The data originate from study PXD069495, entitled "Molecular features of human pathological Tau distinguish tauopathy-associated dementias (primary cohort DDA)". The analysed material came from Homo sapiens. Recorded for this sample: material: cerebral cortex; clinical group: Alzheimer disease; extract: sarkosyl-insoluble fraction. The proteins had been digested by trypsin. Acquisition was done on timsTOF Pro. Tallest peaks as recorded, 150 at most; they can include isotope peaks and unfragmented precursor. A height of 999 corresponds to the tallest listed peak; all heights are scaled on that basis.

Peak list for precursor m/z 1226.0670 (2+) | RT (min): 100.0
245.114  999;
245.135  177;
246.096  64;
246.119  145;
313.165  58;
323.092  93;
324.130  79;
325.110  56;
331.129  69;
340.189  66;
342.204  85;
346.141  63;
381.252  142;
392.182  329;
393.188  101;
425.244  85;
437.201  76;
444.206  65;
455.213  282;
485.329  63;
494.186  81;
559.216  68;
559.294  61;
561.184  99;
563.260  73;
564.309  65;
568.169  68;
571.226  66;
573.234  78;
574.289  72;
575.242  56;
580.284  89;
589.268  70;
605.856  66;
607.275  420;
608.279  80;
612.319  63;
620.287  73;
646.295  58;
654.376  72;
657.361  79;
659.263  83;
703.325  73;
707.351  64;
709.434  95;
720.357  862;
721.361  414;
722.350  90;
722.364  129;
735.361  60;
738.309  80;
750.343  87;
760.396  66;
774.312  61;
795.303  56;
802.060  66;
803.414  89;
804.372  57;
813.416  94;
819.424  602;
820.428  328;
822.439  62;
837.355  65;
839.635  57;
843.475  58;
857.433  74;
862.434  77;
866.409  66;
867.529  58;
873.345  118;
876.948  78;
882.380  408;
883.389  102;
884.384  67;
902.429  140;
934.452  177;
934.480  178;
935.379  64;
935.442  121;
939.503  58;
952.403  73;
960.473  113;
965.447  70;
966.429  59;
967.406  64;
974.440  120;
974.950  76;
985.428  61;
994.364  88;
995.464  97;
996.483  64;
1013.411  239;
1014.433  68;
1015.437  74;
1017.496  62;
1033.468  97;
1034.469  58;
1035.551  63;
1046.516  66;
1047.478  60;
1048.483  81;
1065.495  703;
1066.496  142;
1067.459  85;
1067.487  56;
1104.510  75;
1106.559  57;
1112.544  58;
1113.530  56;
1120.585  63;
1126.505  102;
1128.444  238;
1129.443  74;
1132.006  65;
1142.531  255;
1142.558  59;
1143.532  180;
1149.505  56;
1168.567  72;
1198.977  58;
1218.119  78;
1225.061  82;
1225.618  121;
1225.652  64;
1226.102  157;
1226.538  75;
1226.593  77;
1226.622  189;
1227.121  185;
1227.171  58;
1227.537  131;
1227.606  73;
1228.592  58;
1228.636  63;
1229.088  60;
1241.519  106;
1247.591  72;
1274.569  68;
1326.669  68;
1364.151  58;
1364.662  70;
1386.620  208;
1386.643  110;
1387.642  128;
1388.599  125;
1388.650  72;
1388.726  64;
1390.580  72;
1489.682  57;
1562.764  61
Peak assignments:
y2+ 245.114
y3+ 392.182
y5+ 620.287
y12+ 1386.643
b4+ 494.186
b5+ 607.275
b6+ 720.357
b7+ 819.424
b8+ 934.452
b9+ 1065.495
b5-H2O+ 589.268
b6-NH3+ 703.325
b9-H2O+ 1047.478
internal PEL 340.189
internal LDL 342.204
internal VDM 346.141
internal SDQL 444.206
internal PELD 455.213
y2+ 13C 246.119
y3+ 13C 393.188
b5+ 13C 608.279
b6+ 13C 721.361
b6+ 13C2 722.364
b7+ 13C 820.428
b9+ 13C 1066.496
y12+ 13C 1387.642
y12+ 13C2 1388.650
Proposed peptide: YSDQLIVDMPTDNPELDLFPE - 99%
PTMs: none
Calculated monoisotopic mass: 2450.1199 Da
Precursor mass error: -0.2 ppm
Intensity explained: 38%
Bond coverage: 9 of 20
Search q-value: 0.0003
Protein match: Receptor-type tyrosine-protein phosphatase zeta (PTPRZ1, P23471)
Location: 400-420
Taxon: Homo sapiens
Measured neutral mass: 2450.119 Da
Termini: one end was not made by the enzyme